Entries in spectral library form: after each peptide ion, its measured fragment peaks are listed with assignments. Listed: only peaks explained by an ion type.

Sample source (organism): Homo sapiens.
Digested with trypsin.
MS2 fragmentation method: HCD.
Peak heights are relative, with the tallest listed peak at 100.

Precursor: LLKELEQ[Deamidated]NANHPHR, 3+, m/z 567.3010
110.072	19	imm. H
158.093	3	y1-17
175.119	43	y1
199.181	31	a2
215.140	13	internal EL-28
225.124	4	internal EL-18
227.176	4	b2
235.120	12	internal HP
240.135	7	internal KE-18
241.082	4	internal EQ[Deamidated]-18
242.187	6	internal LK
243.134	8	internal EL
258.146	4	internal KE
259.093	4	internal EQ[Deamidated]
273.648	3	y4^2
312.177	11	y2
322.161	4	y5-17^2
353.219	3	internal LKE-18
354.167	8	internal ELE-18
371.230	5	internal LKE
372.177	4	internal ELE
391.222	4	y3-18
392.206	7	y3-17
409.232	100	y3
423.210	3	y7^2
479.223	4	y8-17^2
484.313	7	b4
487.732	5	y8^2
491.911	4	y12^3
543.250	3	y9-18^2
543.748	6	y9-17^2
546.291	21	y4
552.254	4	y9^2
600.283	4	y10-17^2
608.798	9	y10^2
643.310	3	y5-17
660.333	15	y5
664.311	9	y11-18^2
673.320	7	y11^2
673.818	8	y11^2 isotope
686.349	73	b12-17^2
728.853	3	y12-17^2
729.349	4	y12-17^2 isotope
731.368	11	y6
737.368	9	y12^2
845.413	8	y7
974.458	11	y8
1086.475	3	y9-17
1103.493	9	y9
1216.580	3	y10
Confidence: confident

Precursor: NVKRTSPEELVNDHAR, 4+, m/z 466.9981
102.055	14	imm. E
110.071	48	imm. H
175.119	43	y1
186.124	67	a2
192.111	12	y3^2
214.118	15	b2
246.156	19	y2
298.136	8	y5-17^2
383.215	66	y3
498.242	17	y4
512.754	10	b9-17^2
521.270	39	b9^2
551.287	17	y14^3
595.261	17	y5-17
612.280	100	y5
711.347	47	y6
Confidence: confident